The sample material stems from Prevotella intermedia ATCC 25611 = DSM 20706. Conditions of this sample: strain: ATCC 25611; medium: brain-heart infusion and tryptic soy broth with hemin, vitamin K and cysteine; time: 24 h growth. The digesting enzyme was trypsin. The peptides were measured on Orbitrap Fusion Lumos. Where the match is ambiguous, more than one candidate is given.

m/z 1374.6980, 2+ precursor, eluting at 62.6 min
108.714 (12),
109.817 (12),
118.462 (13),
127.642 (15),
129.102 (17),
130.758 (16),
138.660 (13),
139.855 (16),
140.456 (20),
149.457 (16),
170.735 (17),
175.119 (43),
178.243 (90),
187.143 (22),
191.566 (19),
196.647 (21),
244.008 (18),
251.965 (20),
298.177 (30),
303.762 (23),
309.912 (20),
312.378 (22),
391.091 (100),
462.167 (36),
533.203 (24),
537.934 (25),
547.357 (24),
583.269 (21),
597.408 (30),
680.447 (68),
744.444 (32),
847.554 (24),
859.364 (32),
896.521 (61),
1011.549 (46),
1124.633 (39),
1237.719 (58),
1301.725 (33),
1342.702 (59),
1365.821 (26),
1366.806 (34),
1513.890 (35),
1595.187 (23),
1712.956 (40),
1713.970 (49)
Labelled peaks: 175.12 y1, 597.41 y5, 744.44 y6, 391.09 b3, 859.36 b8, 680.45 y6-64, 896.52 y8-64, 1011.55 y9-64, 1124.63 y10-64, 1237.72 y11-64, 1712.96 y15-64, 1342.70 parent-64(2+), 1713.97 y15-64 isotope
Candidate: C(+57.02)DDVAQGLIEAFKLIDTDM(+15.99)PIVIR (highly likely)
Monoisotopic mass: 2747.3874 Da
Bonds covered: 5 of 23
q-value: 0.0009
Source protein: Succinate--CoA ligase [ADP-forming] subunit beta (sucC, A0A1P8JJ18)
Protein positions: 318-341
Stretches of unproven order: C1-D3, V4-L8, I9-D18, P20-I23